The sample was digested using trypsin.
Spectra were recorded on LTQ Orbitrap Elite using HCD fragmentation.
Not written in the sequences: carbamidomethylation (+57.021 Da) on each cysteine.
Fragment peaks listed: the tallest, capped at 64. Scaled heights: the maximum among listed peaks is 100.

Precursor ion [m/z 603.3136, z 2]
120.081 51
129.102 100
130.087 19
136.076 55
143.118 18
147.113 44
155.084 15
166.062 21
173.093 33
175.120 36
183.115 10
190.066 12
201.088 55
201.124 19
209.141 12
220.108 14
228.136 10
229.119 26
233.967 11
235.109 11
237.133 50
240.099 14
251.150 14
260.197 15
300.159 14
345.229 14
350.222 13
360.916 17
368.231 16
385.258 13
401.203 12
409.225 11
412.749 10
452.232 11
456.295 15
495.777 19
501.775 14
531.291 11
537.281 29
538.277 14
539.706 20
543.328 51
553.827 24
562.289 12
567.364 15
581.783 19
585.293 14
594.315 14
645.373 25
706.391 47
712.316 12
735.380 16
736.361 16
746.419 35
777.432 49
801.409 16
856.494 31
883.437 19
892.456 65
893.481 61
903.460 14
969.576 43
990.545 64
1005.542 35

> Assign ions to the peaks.
y1 175.120; y3 385.258; y4 456.295; y5 543.328; y6 706.391; y7 777.432; y8 892.456; y9 1005.542; b2 201.088; y3-NH3 368.231; a2 173.093; p-H2O^2 594.315; internal LDA 300.159; immonium Y 136.076

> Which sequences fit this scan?
1) AELDAYSAPIR - 99%

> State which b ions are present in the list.
b2.

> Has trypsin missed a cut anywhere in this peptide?
There are none.

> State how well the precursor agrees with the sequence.
Theoretical m/z = 603.3117, thus error = +3.2 ppm.